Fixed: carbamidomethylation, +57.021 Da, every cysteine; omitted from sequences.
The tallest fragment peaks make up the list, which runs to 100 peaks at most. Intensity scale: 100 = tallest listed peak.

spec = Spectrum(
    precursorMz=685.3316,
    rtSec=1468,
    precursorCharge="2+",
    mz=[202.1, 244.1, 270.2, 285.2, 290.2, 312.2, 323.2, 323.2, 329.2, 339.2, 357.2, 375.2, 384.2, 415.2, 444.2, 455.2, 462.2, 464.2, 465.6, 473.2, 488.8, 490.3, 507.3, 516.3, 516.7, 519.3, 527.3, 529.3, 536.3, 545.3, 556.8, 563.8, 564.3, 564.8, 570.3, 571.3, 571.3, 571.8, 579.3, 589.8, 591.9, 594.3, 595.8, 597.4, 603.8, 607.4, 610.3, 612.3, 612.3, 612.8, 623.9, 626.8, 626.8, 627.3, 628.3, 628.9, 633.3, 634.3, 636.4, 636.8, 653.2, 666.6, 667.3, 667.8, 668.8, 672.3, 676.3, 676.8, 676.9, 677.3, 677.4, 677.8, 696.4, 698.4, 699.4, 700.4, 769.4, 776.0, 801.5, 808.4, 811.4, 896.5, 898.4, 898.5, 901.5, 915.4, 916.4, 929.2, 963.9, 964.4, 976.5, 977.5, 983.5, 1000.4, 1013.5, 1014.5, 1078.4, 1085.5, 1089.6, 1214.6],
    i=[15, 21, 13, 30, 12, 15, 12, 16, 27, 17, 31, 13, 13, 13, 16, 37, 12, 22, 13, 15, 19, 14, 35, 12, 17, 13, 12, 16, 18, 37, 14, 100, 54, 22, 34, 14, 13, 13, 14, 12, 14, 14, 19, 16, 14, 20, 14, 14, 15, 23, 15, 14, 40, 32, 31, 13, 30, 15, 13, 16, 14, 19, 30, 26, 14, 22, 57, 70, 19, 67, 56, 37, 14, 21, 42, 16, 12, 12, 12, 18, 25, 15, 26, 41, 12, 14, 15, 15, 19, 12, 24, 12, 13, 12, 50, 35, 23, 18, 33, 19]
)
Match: NELDSLKDAVEH [high]
Chemical formula: C57H92N16O23; Calculated monoisotopic mass: 1368.6521 Da; Precursor mass error: -2.5 ppm; Matched intensity: 30%; Backbone bonds with an ion: 10 of 11; From protein: Kinectin (KTN1, Q86UP2)
Assignments:
285.2 y2
384.2 y3
455.2 y4
570.3 y5
698.4 y6
811.4 y7
898.5 y8
1013.5 y9
507.3 y9(2+)
563.8 y10(2+)
244.1 b2
357.2 b3
672.3 b6
915.4 b8
1085.5 b10
1214.6 b11
339.2 b3-H2O
329.2 a3
444.2 a4
676.3 p-H2O(2+)
571.3 y5 isotope
1014.5 y9 isotope

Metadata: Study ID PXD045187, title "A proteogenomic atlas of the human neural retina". Taxon: Homo sapiens. Sample details: material: neural retina; clinical group: healthy (no visual impairment). Enzyme used for proteolysis: chymotrypsin. Tandem mass spectra were obtained on timsTOF Pro 2. The fragment scans are low resolution (about ±0.5 m/z).